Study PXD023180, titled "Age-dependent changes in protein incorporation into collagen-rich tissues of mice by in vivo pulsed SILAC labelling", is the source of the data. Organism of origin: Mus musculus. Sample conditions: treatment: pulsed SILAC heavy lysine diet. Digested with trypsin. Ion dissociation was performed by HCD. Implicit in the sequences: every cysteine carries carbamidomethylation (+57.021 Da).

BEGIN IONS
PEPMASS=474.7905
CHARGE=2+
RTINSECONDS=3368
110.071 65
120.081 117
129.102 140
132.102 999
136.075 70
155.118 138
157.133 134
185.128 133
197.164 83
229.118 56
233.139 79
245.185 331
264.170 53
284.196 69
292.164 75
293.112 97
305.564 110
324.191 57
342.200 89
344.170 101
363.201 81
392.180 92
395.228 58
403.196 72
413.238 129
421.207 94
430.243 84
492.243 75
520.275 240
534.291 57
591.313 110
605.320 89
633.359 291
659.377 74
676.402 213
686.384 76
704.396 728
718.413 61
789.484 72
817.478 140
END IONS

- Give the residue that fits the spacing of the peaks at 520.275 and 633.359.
  The gap equals 113.084 and corresponds to leucine or isoleucine (L/I), which has a residue mass of 113.084.

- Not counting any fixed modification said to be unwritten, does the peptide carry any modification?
  No modification to report.

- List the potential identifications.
  KYEVLALL - 0.99

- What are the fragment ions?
  132.102 y1, 136.075 imm. Y, 157.133 int LA-CO, 185.128 int LA, 229.118 int EV, 245.185 y2, 264.170 a2, 284.196 int VLA, 292.164 b2, 293.112 int YE, 324.191 int EVL-H2O, 342.200 int EVL, 392.180 int YEV, 403.196 b3-H2O, 413.238 int EVLA, 421.207 b3, 520.275 b4, 633.359 b5, 676.402 a6, 686.384 b6-H2O, 704.396 b6, 789.484 a7, 817.478 b7

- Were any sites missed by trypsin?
  1, C-terminal to K1.

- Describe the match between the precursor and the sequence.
  Using the theoretical m/z of 474.7919, one obtains an error of -2.9 ppm.

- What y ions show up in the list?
  y1 and y2.